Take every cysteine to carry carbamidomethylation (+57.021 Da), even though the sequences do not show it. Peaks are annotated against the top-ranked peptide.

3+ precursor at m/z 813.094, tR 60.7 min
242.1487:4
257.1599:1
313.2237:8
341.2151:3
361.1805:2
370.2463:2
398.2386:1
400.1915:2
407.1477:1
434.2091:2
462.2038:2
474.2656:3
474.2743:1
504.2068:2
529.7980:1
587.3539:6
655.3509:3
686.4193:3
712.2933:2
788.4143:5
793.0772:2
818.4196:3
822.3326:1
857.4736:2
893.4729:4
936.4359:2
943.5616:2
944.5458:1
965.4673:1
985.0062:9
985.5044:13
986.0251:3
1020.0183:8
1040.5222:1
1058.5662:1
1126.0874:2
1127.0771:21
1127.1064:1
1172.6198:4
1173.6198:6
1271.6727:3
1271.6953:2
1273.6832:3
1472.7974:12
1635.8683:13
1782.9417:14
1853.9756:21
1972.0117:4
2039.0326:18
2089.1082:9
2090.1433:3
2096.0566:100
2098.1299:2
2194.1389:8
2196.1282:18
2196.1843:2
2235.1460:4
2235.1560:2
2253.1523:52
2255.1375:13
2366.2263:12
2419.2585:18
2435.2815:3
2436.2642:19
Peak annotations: 361.18 [y3], 474.27 [y4], 587.35 [y5], 686.42 [y6], 943.56 [y8], 1058.57 [y9], 529.80 [y9(2+)], 1173.62 [y10], 1472.80 [y13], 1635.87 [y14], 818.42 [y14(2+)], 1782.94 [y15], 1853.98 [y16], 985.01 [y17(2+)], 2196.13 [y20], 2253.15 [y21], 1127.08 [y21(2+)], 2366.23 [y22], 242.15 [b3], 341.22 [b4], 398.24 [b5], 655.35 [b8], 965.47 [b10], 1040.52 [y19-NH3(2+)], 2235.15 [y21-H2O], 313.22 [a4], 370.25 [a5], 985.50 [y17(2+) isotope]
Rank 1: ALGVGADAFYSLVDN[Deamidated]EKVIIQ[Deamidated]GR (95%)
Elemental formula: C109H173N27O36; Calculated monoisotopic mass: 2436.2537 Da; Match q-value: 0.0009; Species: Chryseobacterium nematophagum

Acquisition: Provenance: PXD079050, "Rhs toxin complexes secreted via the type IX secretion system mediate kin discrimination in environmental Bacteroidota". Sample from Chryseobacterium nematophagum. Sample conditions: material: culture supernatant (secreted proteins); genotype: wild type; time: overnight culture; extract: TCA precipitation. Proteins were proteolysed with trypsin. Recorded on timsTOF HT.